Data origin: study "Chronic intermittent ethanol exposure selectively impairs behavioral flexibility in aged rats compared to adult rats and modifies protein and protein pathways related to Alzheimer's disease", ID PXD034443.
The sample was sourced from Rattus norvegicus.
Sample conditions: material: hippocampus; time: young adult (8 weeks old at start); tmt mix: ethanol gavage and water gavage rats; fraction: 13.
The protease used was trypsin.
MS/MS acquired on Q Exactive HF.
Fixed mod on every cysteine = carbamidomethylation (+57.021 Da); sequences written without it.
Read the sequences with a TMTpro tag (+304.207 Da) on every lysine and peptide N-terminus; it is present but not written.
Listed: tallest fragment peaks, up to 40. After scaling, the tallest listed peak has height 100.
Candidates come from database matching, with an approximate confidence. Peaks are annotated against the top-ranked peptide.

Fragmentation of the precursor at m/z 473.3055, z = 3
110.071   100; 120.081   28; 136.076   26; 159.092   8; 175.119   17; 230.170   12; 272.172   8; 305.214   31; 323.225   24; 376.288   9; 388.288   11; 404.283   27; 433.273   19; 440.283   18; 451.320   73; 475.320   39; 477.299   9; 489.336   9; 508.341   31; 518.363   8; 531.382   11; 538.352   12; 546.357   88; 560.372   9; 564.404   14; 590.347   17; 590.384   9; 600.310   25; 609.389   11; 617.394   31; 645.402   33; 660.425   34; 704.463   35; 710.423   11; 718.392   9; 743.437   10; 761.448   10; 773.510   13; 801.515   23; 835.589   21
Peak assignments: {"451.320": "y1 +K", "564.404": "y2 +L", "704.463": "y4 +GT(-h2o)", "801.515": "y5 +P", "404.283": "b1 +V", "475.320": "b2 +A", "546.357": "b3 +A", "617.394": "b4 +A", "376.288": "a1", "518.363": "a3", "305.214": "intact tag"}
Ranking:
1) VAAAPGT(-h2o)LK (0.85)
Elemental formula: C53[13C]14H114N12[15N]4O16
Intensity explained: 41%
Cleavages seen: 7 of 8
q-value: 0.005
Neutral mass: 1416.895 Da